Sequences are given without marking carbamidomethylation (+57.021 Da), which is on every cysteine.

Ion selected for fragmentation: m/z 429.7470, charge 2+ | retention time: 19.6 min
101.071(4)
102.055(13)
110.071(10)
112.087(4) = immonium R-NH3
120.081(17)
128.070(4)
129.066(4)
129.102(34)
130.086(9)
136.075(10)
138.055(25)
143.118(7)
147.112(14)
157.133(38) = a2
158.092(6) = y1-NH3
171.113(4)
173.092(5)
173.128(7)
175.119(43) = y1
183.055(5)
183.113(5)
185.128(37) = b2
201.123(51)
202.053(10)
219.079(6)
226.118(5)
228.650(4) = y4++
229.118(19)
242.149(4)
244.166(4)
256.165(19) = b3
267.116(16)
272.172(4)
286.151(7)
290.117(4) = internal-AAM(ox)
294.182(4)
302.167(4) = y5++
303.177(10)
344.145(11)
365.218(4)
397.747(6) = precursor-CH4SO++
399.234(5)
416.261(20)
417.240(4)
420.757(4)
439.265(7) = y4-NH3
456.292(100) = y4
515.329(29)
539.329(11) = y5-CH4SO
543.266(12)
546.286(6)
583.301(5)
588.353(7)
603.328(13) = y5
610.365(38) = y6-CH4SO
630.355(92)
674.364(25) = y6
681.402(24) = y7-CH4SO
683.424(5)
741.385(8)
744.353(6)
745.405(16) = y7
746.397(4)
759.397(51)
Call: LAAM(ox)PALR (firm, 99%)
PTMs: oxidation on M4
Precursor mass error: +0.2 ppm
Bonds covered: 5 of 7
From protein: Leucine-rich repeat-containing protein 20 (LRRC20, Q8TCA0)
Position in protein: 140-147
Order not shown by the fragments: P5-L7

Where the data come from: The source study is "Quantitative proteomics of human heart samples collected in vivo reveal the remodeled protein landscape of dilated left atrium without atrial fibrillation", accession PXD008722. Organism(s): Homo sapiens. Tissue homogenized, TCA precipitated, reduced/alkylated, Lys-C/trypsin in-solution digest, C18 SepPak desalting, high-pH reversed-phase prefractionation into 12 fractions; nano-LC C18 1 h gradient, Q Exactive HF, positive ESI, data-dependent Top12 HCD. The proteins had been digested by trypsin. Peptide fragmentation: HCD.